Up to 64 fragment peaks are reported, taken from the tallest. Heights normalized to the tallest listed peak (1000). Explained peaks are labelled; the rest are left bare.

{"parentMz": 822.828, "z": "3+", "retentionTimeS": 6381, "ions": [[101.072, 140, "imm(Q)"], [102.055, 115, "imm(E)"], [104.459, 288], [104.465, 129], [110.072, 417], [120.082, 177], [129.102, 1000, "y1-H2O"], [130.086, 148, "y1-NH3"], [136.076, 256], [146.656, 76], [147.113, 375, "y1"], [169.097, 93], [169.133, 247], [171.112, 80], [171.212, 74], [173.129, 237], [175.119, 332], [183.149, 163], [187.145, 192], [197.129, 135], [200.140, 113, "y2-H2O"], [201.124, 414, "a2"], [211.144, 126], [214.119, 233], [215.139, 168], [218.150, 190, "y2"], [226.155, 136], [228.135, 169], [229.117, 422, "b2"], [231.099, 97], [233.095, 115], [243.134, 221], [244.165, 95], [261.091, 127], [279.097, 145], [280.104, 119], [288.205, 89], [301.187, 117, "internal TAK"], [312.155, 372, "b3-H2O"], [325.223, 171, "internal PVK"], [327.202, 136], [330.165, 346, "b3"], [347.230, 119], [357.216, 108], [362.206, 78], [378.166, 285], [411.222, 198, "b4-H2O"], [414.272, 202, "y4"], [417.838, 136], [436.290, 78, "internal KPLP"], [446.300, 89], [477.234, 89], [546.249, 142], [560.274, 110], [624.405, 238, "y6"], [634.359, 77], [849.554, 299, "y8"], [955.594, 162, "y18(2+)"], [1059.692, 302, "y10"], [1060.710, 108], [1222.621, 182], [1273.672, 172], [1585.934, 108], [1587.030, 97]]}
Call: VETVQPVKPETAKPLPKPLPVAK [strong, 90%]
Molecular formula: C115H196N28O31 | Calculated mass: 2465.4621 Da | Intensity explained: 44% | Protein match: Filamentous hemagglutinin (fhaB, A0ABR4RJ02) | Observed mass: 2465.462 Da | Order taken from the database: V1-E2, V4-Q5, P6-K13, P14-L15, P16-K17, P18-L19, P20-V21

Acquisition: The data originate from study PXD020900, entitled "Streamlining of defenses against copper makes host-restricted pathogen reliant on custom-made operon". Sample species: Bordetella bronchiseptica. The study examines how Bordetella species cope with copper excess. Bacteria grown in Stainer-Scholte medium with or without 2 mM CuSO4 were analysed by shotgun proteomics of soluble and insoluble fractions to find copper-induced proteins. Sample conditions: material: cells; medium: Stainer-Scholte medium. The sample was digested using trypsin. The spectra were recorded on Q Exactive.